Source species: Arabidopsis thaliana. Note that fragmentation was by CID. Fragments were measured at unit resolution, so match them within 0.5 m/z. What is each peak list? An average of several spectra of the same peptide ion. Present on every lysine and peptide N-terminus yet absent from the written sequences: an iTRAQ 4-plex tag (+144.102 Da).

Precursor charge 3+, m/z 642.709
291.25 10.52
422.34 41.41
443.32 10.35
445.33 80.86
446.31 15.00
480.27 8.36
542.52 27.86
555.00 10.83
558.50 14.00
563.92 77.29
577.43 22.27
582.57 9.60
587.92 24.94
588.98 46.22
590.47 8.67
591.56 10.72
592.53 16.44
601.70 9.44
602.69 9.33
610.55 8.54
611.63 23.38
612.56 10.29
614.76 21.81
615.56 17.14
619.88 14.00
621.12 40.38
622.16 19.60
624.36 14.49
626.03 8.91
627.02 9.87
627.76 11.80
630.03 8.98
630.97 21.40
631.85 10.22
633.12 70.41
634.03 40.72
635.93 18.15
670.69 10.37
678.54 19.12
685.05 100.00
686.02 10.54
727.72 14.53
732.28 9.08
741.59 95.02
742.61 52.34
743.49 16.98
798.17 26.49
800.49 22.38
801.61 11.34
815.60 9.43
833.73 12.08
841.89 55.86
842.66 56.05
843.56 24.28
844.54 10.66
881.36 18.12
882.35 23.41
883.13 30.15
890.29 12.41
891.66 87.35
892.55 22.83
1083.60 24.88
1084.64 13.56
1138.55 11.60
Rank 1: VAQGAKPGEGGQLPGK
Certainty: 99%
Runners-up: none in contention
Mods: only the fixed ones
Chemical formula: C76[13C]9H144N23[15N]3O24
Theoretical neutral mass: 1925.1060 Da
Cleavages seen: 10 of 15
Order taken from the database: A2-Q3, G4-A5, P7-E9, P14-G15
Fragment assignments: y1 291.25 | y3 445.33 | y4 558.50 | y7 800.49 | y10 1083.60 | y10++ 542.52 | y11++ 678.54 | y15++ 841.89 | b3 443.32 | b6++ 422.34 | b9++ 563.92 | b10++ 592.53 | b11++ 621.12 | b12++ 685.05 | b13++ 741.59 | b9-H2O++ 555.00 | y3 M+1 446.31 | y7 M+1 801.61 | y10 M+1 1084.64